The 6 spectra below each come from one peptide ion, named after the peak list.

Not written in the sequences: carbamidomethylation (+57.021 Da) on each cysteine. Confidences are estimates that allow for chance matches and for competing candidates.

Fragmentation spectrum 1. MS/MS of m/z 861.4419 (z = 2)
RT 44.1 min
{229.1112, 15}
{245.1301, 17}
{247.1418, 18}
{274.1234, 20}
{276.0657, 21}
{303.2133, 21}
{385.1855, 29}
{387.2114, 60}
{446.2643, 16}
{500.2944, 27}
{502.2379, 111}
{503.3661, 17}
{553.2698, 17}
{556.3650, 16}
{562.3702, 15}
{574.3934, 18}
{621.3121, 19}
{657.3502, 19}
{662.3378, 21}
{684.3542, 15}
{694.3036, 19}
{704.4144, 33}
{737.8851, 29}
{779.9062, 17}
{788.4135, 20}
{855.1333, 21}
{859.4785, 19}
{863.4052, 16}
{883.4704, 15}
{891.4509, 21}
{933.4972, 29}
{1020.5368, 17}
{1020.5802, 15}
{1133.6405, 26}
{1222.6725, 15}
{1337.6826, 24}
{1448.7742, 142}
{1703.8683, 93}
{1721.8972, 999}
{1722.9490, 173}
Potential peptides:
* CLLDSLSTEESALRK | high, 90%
Modified residues: only the fixed ones
Monoisotopic mass: 1720.8666 Da
Mass error: +1.6 ppm
Marked peaks: 303.2133 y_2; 933.4972 y_8; 1020.5368 y_9; 1133.6405 y_10; 1448.7742 y_13; 274.1234 b_2; 387.2114 b_3; 502.2379 b_4; 556.3650 y_5-H2O; 684.3542 b_6-H2O

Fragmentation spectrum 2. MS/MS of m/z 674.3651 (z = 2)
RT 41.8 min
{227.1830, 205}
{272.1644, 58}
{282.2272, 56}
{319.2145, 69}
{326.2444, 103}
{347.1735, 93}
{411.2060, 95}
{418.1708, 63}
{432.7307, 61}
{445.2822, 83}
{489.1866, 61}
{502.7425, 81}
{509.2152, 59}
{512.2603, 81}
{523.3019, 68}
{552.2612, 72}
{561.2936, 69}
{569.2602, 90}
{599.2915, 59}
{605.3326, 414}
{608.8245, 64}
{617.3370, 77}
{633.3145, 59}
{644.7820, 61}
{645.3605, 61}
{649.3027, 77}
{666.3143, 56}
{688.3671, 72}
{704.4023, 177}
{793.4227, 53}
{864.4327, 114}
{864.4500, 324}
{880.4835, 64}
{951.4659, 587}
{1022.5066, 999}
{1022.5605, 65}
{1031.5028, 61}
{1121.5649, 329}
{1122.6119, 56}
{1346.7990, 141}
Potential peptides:
* LLVASCVSEITR | very high, 99%
Modified residues: only the fixed ones
Monoisotopic mass: 1346.7228 Da
Mass error: -5.3 ppm
Marked peaks: 605.3326 y_5; 704.4023 y_6; 864.4327 y_7; 951.4659 y_8; 1022.5066 y_9; 1121.5649 y_10; 561.2936 y_10²⁺; 326.2444 b_3; 608.8245 y_11-H2O²⁺

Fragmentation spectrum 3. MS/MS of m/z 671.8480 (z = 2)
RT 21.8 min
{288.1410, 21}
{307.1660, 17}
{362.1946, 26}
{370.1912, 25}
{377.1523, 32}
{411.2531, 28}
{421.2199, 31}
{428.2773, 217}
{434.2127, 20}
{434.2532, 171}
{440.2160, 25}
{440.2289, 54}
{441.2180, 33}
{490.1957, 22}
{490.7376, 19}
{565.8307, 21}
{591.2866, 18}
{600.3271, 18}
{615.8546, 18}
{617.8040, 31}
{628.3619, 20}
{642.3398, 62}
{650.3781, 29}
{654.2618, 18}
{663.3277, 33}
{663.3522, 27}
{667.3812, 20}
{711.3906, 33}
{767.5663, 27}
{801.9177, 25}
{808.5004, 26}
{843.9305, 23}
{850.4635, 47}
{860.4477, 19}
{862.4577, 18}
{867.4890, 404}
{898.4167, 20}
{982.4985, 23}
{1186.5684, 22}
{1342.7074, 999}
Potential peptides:
* VFNDPQVDPRR | high, 90%
Modified residues: none
Monoisotopic mass: 1341.6789 Da
Mass error: +1.9 ppm
Protein match: Coatomer subunit gamma (At4g34450, Q0WW26)
Marked peaks: 428.2773 y_3; 867.4890 y_7; 982.4985 y_8; 411.2531 y_3-NH3; 850.4635 y_7-NH3; 663.3277 prec-NH3²⁺; 440.2160 int DPQV

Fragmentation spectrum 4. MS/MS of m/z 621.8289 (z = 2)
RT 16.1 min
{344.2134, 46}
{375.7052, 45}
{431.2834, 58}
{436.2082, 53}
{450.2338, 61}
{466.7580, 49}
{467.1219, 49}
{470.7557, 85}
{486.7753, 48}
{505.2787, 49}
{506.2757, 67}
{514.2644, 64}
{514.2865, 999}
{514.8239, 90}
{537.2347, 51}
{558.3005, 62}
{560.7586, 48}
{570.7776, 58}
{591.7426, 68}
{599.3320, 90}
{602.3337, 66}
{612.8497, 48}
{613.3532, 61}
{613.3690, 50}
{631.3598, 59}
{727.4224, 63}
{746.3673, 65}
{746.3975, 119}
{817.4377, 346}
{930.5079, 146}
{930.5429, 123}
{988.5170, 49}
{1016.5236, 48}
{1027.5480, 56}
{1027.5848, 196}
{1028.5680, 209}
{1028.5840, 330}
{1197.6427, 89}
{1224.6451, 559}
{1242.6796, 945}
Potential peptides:
* NTPLADAEGARK | high, 90%
Modified residues: none
Monoisotopic mass: 1241.6364 Da
Mass error: +5.5 ppm
Protein match: Serine/threonine-protein kinase VIK (VIK, Q9XI87)
Marked peaks: 431.2834 y_4; 631.3598 y_6; 746.3673 y_7; 817.4377 y_8; 930.5079 y_9; 1027.5480 y_10; 514.2865 y_10²⁺; 613.3532 y_6-H2O; 505.2787 y_10-H2O²⁺

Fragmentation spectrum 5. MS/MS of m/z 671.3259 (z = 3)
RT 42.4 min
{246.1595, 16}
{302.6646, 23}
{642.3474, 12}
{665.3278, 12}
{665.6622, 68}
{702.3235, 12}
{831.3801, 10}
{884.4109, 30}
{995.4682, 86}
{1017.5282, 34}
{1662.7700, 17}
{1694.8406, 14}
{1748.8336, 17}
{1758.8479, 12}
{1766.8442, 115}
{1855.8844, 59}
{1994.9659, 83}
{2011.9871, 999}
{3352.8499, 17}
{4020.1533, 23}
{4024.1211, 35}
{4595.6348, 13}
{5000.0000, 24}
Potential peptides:
* RPPGYAFLDFEDSRDAR | high, 90%
Modified residues: none
Monoisotopic mass: 2010.9548 Da
Mass error: +0.5 ppm
Marked peaks: 246.1595 y_2; 302.6646 y_5²⁺; 995.4682 y_8; 831.3801 y_14²⁺; 1758.8479 y_15; 1855.8844 y_16; 642.3474 b_6; 1017.5282 b_9; 1766.8442 b_15; 702.3235 y_6-NH3; 1748.8336 b_15-H2O; 665.3278 prec-H2O³⁺; 665.6622 prec-NH3³⁺; 2011.9871 prec

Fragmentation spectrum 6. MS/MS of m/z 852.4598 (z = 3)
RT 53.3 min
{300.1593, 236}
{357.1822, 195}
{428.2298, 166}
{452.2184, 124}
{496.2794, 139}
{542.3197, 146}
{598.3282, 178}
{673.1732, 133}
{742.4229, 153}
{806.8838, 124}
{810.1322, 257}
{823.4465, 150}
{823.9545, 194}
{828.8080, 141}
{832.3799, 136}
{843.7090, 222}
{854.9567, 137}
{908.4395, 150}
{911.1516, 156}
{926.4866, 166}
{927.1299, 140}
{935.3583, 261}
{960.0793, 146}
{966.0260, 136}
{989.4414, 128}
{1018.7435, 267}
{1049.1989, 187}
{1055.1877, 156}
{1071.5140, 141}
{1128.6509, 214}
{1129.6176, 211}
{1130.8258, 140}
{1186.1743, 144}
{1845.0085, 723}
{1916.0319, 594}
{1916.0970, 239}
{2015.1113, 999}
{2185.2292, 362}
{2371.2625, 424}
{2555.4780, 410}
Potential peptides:
* ALDAGIVAQAALDVFTKEPPAKDSK | high, 90%
Modified residues: none
Monoisotopic mass: 2554.3643 Da
Mass error: -2.6 ppm
Protein match: D-3-phosphoglycerate dehydrogenase 1, chloroplastic (PGDH1, O49485)
Marked peaks: 742.4229 y_7; 823.4465 y_15²⁺; 1845.0085 y_17; 1916.0319 y_18; 2015.1113 y_19; 2185.2292 y_21; 1128.6509 y_22²⁺; 2371.2625 y_23; 300.1593 b_3; 357.1822 int LDAG; 823.9545 y_15²⁺+i

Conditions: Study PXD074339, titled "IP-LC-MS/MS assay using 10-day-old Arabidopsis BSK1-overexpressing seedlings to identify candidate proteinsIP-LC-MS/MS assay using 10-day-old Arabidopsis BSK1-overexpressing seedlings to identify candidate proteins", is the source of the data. Derived from Arabidopsis thaliana. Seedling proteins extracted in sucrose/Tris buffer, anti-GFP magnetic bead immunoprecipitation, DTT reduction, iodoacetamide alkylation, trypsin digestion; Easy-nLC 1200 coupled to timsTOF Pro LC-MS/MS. Recorded for this sample: material: seedlings; time: 10 days; extract: anti-GFP immunoprecipitation. Enzymatic digestion was performed using trypsin. Precursors were fragmented using CID; instrument: timsTOF Pro.